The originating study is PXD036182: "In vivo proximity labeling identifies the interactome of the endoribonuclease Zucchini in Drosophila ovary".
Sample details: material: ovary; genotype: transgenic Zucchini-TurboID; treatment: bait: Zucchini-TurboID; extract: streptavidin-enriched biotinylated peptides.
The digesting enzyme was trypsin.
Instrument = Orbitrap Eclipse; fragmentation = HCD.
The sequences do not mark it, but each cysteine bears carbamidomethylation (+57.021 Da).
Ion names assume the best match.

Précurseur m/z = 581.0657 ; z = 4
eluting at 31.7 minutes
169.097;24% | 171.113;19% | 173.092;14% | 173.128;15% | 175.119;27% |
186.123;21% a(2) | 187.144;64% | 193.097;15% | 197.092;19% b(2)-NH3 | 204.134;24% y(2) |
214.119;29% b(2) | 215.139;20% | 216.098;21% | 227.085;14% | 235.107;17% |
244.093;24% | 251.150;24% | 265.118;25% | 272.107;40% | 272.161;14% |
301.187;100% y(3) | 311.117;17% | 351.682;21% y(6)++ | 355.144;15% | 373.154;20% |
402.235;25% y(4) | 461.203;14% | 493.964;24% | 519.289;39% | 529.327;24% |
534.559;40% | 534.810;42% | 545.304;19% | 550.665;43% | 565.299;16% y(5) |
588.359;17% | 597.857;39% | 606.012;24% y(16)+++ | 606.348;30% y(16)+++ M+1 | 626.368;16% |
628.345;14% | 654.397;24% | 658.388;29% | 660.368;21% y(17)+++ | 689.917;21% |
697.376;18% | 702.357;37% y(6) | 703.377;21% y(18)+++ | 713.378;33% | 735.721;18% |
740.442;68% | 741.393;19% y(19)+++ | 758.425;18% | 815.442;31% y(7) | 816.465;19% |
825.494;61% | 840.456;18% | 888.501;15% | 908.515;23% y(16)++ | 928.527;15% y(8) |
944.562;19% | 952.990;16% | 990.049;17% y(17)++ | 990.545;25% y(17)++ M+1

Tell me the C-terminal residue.
Lysine (K)

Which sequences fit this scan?
VNEYGGQRLTFKLLHYTPGK 0.99

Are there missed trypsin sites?
Cleavage was missed after R8 and K12, for a total of 2.

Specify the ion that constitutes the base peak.
The peak at m/z 301.187 is the ion y(3), which here means the last 3 residues (PGK), charge 1+.